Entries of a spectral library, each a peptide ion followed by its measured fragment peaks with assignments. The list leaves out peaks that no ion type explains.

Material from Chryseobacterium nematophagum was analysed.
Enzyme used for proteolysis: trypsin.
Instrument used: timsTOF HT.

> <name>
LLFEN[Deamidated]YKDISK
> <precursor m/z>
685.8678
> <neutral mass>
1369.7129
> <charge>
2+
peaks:
• 199.1813:2.0 <a2>
• 347.2290:8.3 <y3>
• 392.1459:5.8 <FEN[Deamidated] internal>
• 462.2530:13.1 <y4>
• 490.2346:1.7 <y8-H2O 2+>
• 490.7417:4.7 <y8-NH3 2+>
• 499.2531:2.9 <y8 2+>
• 503.2896:3.3 <b4>
• 590.3483:15.0 <y5>
• 618.3073:3.4 <b5>
• 629.3328:4.3 <y10 2+>
• 735.3987:3.2 <y6-H2O>
• 753.4097:12.8 <y6>
• 764.3353:3.6 <b6-NH3>
• 850.4266:2.6 <y7-H2O>
• 868.4415:10.3 <y7>
• 979.4841:5.9 <y8-H2O>
• 997.4861:17.7 <y8>
• 1024.5038:5.5 <b8>
• 1126.5442:5.8 <y9-H2O>
• 1144.5535:100.0 <y9>
• 1224.6199:2.0 <b10>
• 1257.6356:37.1 <y10>
• 1370.7240:85.4 <p>
//
Conf.: 99%

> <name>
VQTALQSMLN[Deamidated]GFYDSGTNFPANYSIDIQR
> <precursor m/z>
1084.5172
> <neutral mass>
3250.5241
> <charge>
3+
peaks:
• 513.3000:6.0 <b5>
• 531.2882:15.6 <y4>
• 623.3535:4.4 <b6-H2O>
• 641.3616:18.2 <b6>
• 644.3807:6.3 <y5>
• 662.3379:10.7 <y11 2+>
• 728.3910:17.5 <b7>
• 731.4033:26.5 <y6>
• 859.4360:15.0 <b8>
• 894.4703:6.1 <y7>
• 899.4193:4.7 <y16 2+>
• 972.5197:19.7 <b9>
• 1008.5218:5.5 <y8>
• 1144.5753:5.7 <b11>
• 1176.5995:100.0 <y10>
• 1197.0557:10.3 <y21 2+>
• 1436.7061:10.7 <b13-H2O>
• 1538.7583:5.5 <y13>
• 1595.7854:5.3 <y14>
• 1942.8961:5.5 <y17-H2O>
• 1960.9047:6.8 <y17>
• 2057.9399:6.4 <b19-H2O>
• 2075.9385:50.8 <b19>
• 2262.0068:4.9 <y20-H2O>
• 2280.0171:25.1 <y20>
• 2375.0784:4.6 <y21-H2O>
• 2503.1204:4.8 <b23-H2O>
• 2521.1072:14.1 <b23>
• 2739.2278:6.6 <y24>
• 3251.5354:36.7 <p>
//
Conf.: 95%

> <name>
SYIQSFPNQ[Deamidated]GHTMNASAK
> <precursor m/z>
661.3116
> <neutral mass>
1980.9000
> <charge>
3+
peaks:
• 223.1075:7.3 <a2>
• 251.1030:3.6 <b2>
• 364.1882:2.6 <b3>
• 376.2203:2.4 <y4>
• 458.7235:2.6 <y9 2+>
• 490.2656:3.5 <y5>
• 561.2596:2.5 <b5-H2O>
• 619.7888:2.2 <y12-H2O 2+>
• 620.2811:6.8 <y12-NH3 2+>
• 621.3078:3.0 <y6>
• 722.3430:9.9 <y7>
• 736.8308:4.2 <y14-H2O 2+>
• 800.8614:8.6 <y15-H2O 2+>
• 857.8918:3.0 <y16-NH3 2+>
• 859.4019:4.7 <y8>
• 916.4304:2.8 <y9>
• 917.4322:3.2 <y9 isotope>
• 1045.4736:2.9 <y10>
• 1238.5551:10.0 <y12-H2O>
• 1256.5703:100.0 <y12>
• 1386.6158:2.0 <y13-NH3>
• 1403.6426:34.9 <y13>
• 1472.6698:7.3 <y14-H2O>
• 1473.6333:3.7 <y14-NH3>
• 1490.6716:82.8 <y14>
• 1600.7330:11.0 <y15-H2O>
• 1601.7125:33.9 <y15-NH3>
• 1618.7269:44.8 <y15>
• 1713.7960:11.1 <y16-H2O>
• 1731.8199:44.2 <y16>
//
Conf.: 95%